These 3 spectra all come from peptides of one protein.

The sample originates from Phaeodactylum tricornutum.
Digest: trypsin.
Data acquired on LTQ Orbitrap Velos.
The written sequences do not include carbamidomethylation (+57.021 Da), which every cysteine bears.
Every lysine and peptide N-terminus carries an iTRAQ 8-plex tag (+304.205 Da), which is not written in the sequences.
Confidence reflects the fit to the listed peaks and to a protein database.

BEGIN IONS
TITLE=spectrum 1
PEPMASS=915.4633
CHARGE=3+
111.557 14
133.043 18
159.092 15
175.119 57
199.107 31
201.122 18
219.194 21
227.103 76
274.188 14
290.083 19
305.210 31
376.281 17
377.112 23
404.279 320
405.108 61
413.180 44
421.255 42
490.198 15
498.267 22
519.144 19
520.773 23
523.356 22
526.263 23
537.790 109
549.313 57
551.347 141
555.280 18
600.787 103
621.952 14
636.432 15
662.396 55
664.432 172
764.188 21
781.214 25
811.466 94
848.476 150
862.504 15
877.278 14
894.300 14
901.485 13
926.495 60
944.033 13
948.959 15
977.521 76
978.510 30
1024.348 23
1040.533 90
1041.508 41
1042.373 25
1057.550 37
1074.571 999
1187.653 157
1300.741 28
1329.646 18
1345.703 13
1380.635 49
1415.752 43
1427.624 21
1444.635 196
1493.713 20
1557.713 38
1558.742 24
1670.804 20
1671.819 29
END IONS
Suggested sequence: VFIM(+15.99)DNCEDILPEWLQFVR
Confidence in the match: near certain, 99%
Peak identities: imm(C(cam)) 133.043; imm(W) 159.092; y1+ 175.119; internal-PE-CO 199.107; internal-PE 227.103; y2+ 274.188; tag ion 305.210; a1+ 376.281; internal-M(+15.99)DN 377.112; b1+ 404.279; internal-CED 405.108; internal-PEW 413.180; y3+ 421.255; internal-IM(+15.99)DN 490.198; a2+ 523.356; internal-LPEW 526.263; y8++ 537.790; y4+ 549.313; b2+ 551.347; a3+ 636.432; y5+ 662.396; b3+ 664.432; b4+ 811.466; y6+ 848.476; b5+ 926.495; y7+ 977.521; b6+ 1040.533; y8-NH3+ 1057.550; y8+ 1074.571; y9+ 1187.653; y10+ 1300.741; b9-CH4SO+ 1380.635; y11+ 1415.752; b9+ 1444.635; b10-CH4SO+ 1493.713; b10+ 1557.713; b11+ 1670.804; b11+ 13C 1671.819

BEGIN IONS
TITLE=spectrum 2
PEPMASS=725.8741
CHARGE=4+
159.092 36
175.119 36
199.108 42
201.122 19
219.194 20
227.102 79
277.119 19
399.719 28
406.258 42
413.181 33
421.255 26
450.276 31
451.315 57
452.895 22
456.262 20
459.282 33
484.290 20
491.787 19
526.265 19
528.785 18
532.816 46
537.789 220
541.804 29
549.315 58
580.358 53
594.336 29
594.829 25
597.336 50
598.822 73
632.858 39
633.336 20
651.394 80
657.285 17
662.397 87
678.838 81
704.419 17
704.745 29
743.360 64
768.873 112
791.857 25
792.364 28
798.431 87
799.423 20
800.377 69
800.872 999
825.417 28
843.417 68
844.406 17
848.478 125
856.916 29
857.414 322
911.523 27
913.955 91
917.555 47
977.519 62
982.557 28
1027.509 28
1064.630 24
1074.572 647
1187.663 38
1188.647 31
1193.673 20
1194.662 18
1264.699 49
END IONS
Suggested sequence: RVFIM(+15.99)DNCEDILPEWLQFVR
Confidence in the match: near certain, 99%
Peak identities: imm(W) 159.092; y1+ 175.119; internal-PE-CO 199.108; internal-PE 227.102; internal-PEW 413.181; y3+ 421.255; b5++ 484.290; internal-LPEW 526.265; y8-H2O++ 528.785; y8++ 537.789; b6++ 541.804; y4+ 549.315; y9++ 594.336; b7++ 598.822; y5+ 662.397; b8++ 678.838; b9++ 743.360; b10-NH3++ 792.364; b10++ 800.872; y13-NH3++ 844.406; y6+ 848.478; b11++ 857.414; b12++ 913.955; y7+ 977.519; y8+ 1074.572; y9+ 1187.663

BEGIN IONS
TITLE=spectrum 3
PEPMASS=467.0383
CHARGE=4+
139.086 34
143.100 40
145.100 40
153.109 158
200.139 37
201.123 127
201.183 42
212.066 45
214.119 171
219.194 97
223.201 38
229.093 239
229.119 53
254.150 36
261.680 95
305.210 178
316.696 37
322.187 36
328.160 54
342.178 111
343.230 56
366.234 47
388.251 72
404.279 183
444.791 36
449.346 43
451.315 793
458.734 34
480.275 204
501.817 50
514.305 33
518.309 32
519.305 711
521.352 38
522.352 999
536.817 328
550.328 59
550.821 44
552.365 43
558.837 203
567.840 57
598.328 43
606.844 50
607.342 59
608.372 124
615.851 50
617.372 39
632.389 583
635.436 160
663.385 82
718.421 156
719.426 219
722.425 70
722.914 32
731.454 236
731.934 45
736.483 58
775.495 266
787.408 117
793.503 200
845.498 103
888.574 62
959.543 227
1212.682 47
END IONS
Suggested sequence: VDLVNNLGTIAK
Confidence in the match: near certain, 99%
Peak identities: internal-DL-CO 201.123; internal-VN 214.119; internal-NN 229.093; internal-DL 229.119; y2++ 261.680; tag ion 305.210; internal-VNN 328.160; internal-NNL 342.178; y5-H2O++ 388.251; b1+ 404.279; y6-H2O++ 444.791; y1+ 451.315; y7-H2O++ 501.817; b2+ 519.305; y2+ 522.352; y8-H2O++ 558.837; y8++ 567.840; y9-H2O++ 608.372; y9++ 617.372; b3+ 632.389; y3+ 635.436; y11-H2O++ 722.425; y11-NH3++ 722.914; b4+ 731.454; y4+ 736.483; y5-H2O+ 775.495; y5+ 793.503; b5+ 845.498; y6-H2O+ 888.574; b6+ 959.543; b9-H2O+ 1212.682

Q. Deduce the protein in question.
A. Heat shock protein 90 (Q5DK78).

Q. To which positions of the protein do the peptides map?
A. VDLVNNLGTIAK (66-77), RVFIMDNCEDILPEWLQFVR (321-340), VFIMDNCEDILPEWLQFVR (322-340).

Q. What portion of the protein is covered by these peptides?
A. Out of 571 residues, 32; that is 6%.